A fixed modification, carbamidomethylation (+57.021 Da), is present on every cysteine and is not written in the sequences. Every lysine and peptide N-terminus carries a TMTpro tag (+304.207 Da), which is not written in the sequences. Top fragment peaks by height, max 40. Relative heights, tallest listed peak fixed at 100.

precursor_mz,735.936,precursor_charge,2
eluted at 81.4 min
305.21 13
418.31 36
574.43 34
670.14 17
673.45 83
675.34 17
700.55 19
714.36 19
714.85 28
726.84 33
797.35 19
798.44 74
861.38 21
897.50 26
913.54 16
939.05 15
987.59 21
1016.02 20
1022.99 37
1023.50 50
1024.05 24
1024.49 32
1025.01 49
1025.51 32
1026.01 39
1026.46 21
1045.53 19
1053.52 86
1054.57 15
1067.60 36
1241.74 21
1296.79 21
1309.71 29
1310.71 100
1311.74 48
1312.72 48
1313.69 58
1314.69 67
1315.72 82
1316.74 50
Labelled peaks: b1+ (418.31) | b3+ (574.43) | b4+ (673.45) | prec-H2O++ (726.84) | y6+ (798.44) | y7+ (897.50) | y9+ (1053.52) | y9+ isotope (1054.57) | b9+ (1296.79)
ID: LGVVPSYYLR (prob. 0.90)
PTMs: only the fixed ones
Chemical formula: C64[13C]7H112N14[15N]2O17
Calculated mass: 1469.8567 Da
Explained intensity: 28%
Protein match: 6-phospho-beta-glucosidase (KY5_2803, A0A291Q7X4)
Residues: 237-246
Measured neutral mass: 1469.857 Da

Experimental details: The sample is from Streptomyces formicae. Protease for the digest: trypsin. MS2 spectra: CID, acquired on Orbitrap Eclipse. Low-resolution MS/MS; allow 0.5 m/z on fragment masses.